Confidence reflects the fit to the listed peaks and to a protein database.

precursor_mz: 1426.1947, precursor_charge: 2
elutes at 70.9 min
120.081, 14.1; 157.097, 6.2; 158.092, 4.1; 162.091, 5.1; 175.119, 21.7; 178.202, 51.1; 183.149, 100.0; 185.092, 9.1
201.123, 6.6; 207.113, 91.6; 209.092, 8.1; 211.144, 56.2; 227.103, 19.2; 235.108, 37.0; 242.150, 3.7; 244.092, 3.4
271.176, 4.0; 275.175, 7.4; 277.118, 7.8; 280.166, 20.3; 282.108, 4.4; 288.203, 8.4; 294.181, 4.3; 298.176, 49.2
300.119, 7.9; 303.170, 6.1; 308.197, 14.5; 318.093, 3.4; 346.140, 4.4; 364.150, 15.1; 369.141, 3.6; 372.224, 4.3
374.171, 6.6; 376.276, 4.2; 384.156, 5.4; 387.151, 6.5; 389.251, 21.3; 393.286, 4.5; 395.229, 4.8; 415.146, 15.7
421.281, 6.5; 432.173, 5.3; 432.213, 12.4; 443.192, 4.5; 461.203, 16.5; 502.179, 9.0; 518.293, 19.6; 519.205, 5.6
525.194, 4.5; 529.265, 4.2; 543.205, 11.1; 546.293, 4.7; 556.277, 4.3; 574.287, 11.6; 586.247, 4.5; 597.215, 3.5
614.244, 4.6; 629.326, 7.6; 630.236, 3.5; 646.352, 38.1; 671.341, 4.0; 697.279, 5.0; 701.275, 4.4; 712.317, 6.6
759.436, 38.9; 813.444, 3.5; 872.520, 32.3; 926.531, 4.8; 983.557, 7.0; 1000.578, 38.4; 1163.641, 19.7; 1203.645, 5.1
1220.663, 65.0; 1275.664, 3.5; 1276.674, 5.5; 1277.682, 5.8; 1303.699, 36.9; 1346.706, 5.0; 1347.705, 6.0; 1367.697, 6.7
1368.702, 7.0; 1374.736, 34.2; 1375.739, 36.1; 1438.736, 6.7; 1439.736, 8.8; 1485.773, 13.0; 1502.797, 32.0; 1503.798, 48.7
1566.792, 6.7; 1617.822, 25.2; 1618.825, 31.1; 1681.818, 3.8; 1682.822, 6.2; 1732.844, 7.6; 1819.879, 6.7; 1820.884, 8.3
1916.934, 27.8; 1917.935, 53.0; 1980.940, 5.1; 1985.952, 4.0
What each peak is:
m/z 207.113: a(2)
m/z 1220.663: y(10)
m/z 1917.935: y(17)-CH4SO M+1
m/z 298.176: internal PIS
m/z 1503.798: y(13)-CH4SO M+1
m/z 759.436: y(6)
m/z 1000.578: y(8)
m/z 646.352: y(5)
m/z 235.108: b(2)
m/z 1303.699: y(11)-CH4SO
m/z 1375.739: y(12)-CH4SO M+1
m/z 1374.736: y(12)-CH4SO
m/z 872.520: y(7)
m/z 1502.797: y(13)-CH4SO
m/z 1618.825: y(14)-CH4SO M+1
m/z 1916.934: y(17)-CH4SO
m/z 1617.822: y(14)-CH4SO
m/z 175.119: y(1)
m/z 389.251: y(3)
m/z 280.166: internal PIS-H2O
m/z 1163.641: y(9)
m/z 518.293: y(4)
m/z 461.203: b(4)
m/z 415.146: internal PSDD
m/z 364.150: b(3)
m/z 308.197: internal PLP
m/z 120.081: imm F
m/z 574.287: b(5)
m/z 543.205: internal PSDDQ
m/z 1439.736: y(12) M+1
m/z 288.203: y(2)
m/z 1820.884: y(16)-CH4SO M+1
m/z 300.119: internal PSD
m/z 629.326: y(5)-NH3
m/z 1732.844: y(15)-CH4SO
m/z 1368.702: y(11) M+1
m/z 983.557: y(8)-NH3
m/z 1367.697: y(11)
m/z 1438.736: y(12)
m/z 1566.792: y(13)
m/z 1819.879: y(16)-CH4SO
m/z 374.171: internal FEP
m/z 387.151: internal SPSD
m/z 421.281: internal PLPI
m/z 1682.822: y(14) M+1
m/z 1203.645: y(10)-NH3
m/z 1980.940: y(17)
m/z 395.229: internal PISP
m/z 546.293: a(5)
m/z 614.244: internal PSDDQA
m/z 443.192: b(4)-H2O
m/z 346.140: b(3)-H2O
m/z 282.108: internal PSD-H2O
m/z 372.224: y(3)-NH3
m/z 556.277: b(5)-H2O
m/z 158.092: y(1)-NH3
m/z 671.341: b(6)
m/z 271.176: y(2)-NH3
m/z 1681.818: y(14)
m/z 318.093: internal SDD
Best hit: SFEPLPISPSDDQAM[Oxidation]GYQLLQETIR
Conf.: 0.99
Precursor error: +0.1 ppm
Cleavages seen: 20 of 24
Observed mass: 2850.375 Da

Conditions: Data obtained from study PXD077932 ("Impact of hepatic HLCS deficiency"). The sample was obtained from Mus musculus. The sample: run type: fraction series; material: liver; genotype: Hlcs floxed; time: 24 h fasted; tmt mix: eGFP-injected control and iCre-injected Hlcs liver knockout; fraction: 18. enzyme=trypsin. Acquisition details: instrument Orbitrap Fusion Lumos, fragmentation HCD.